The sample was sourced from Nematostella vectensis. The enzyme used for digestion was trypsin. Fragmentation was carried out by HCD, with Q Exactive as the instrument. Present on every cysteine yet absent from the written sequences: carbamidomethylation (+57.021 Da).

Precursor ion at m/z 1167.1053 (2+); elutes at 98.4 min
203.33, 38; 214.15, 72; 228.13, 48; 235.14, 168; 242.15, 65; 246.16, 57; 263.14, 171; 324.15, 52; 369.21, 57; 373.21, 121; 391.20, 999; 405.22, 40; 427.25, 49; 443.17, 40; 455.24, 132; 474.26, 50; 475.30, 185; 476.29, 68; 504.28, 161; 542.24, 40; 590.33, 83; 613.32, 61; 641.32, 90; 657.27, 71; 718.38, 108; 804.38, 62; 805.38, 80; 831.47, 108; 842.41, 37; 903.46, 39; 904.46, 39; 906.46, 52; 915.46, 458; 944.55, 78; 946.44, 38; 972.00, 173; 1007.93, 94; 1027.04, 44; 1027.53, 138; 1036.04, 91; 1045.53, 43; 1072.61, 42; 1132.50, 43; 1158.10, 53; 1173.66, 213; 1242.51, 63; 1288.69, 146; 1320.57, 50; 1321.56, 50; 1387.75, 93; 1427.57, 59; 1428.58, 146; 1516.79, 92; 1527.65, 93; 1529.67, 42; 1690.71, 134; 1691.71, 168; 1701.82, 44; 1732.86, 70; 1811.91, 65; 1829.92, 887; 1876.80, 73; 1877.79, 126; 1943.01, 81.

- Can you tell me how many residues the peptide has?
  Its length is 20 residues.

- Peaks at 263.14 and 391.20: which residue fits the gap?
  The difference is 128.06, which corresponds to glutamine (Q), residue mass 128.06.

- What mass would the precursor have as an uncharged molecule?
  2332.196 Da; that is (m/z − 1.00728) times 2.

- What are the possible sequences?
  1. YVQLPSEEVDTQLLQDATRK	firm, 99%

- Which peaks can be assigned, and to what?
  int(QL-CO) = 214.15 | int(VQ) = 228.13 | a2 = 235.14 | int(QL) = 242.15 | b2 = 263.14 | b3 = 391.20 | y4 = 475.30 | b4 = 504.28 | int(PSEEV) = 542.24 | y5 = 590.33 | int(PSEEVD) = 657.27 | y6 = 718.38 | y7 = 831.47 | y16-H2O 2+ = 906.46 | y16 2+ = 915.46 | y8 = 944.55 | y17 2+ = 972.00 | y18-H2O 2+ = 1027.04 | y18 2+ = 1036.04 | y9 = 1072.61 | precursor-H2O 2+ = 1158.10 | y10 = 1173.66 | y11 = 1288.69 | y12 = 1387.75 | y13 = 1516.79 | y15 = 1732.86 | y16-H2O = 1811.91 | y16 = 1829.92 | y17 = 1943.01

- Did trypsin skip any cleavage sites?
  The enzyme failed to cut after R19, giving a count of 1.

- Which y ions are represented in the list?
  y4, y5, y6, y7, y8, y9, y10, y11, y12, y13, y15, y16, y17 and y18.

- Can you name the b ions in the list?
  b2, b3 and b4.